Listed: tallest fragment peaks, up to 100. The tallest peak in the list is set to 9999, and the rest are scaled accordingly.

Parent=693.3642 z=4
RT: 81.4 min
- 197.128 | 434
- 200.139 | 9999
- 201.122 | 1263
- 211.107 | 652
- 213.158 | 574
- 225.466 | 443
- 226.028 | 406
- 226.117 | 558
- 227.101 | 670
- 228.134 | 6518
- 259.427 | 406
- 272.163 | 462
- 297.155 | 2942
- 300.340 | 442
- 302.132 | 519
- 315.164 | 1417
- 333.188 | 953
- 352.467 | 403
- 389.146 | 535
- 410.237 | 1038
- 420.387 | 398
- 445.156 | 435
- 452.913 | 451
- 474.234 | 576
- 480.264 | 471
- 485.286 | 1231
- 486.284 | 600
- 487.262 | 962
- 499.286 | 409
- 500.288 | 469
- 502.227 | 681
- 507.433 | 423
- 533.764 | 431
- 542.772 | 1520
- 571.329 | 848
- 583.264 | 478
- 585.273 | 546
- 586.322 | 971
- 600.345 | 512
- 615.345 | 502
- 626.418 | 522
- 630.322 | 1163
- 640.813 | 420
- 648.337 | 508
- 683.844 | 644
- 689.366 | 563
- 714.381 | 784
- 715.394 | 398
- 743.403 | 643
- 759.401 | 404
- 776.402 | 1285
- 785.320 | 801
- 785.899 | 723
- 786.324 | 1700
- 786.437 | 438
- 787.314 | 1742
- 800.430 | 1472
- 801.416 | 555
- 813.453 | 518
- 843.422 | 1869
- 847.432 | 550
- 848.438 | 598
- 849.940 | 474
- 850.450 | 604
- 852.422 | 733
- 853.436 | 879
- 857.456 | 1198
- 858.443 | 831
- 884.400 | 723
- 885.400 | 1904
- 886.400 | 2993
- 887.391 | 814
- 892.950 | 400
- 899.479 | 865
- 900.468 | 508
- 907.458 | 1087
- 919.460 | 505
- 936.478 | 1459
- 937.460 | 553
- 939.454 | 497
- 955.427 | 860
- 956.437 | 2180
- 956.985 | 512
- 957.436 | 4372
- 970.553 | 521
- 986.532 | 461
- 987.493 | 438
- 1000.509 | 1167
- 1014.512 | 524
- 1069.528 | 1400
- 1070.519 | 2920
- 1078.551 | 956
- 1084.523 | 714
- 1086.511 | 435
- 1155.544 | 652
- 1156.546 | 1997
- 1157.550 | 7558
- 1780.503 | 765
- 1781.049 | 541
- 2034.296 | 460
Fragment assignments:
- y4, 487.262
- y5, 600.345
- y6, 786.437
- y7, 857.456
- y8, 970.553
- y13^2, 785.899
- y14^2, 843.422
- y15^2, 892.950
- y16^2, 936.478
- y18^2, 1014.512
- y19^3, 714.381
- b6, 630.322
- b7, 743.403
- b8, 800.430
- b10, 986.532
What it could be:
  KLGCEVLGVSVDSQFTHLAWINTPR, probability 0.90
Modifications: none
Chemical formula: C124H196N34O36S
Monoisotopic mass: 2769.4272 Da
Mass error: +0.2 ppm
Explained intensity: 12%
Organism: Homo sapiens
Measured neutral mass: 2769.428 Da
Looks chimeric with: NLSLAVSDCFWK [z=2] - b2 228.134, b3 315.164, b5 499.286, y4 583.264, y7 884.400, y8 955.427, y10 1155.544

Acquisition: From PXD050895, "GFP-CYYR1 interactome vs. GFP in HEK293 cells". The sample was obtained from Homo sapiens. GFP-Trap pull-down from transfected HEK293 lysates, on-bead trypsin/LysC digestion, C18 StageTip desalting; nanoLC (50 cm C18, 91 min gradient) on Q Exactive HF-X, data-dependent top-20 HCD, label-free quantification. Recorded for this sample: strain: HEK293; material: cell lysate; extract: GFP-Trap affinity pull-down. Digestion enzyme: trypsin. The spectra come from Q Exactive HF-X, and fragmentation was by HCD.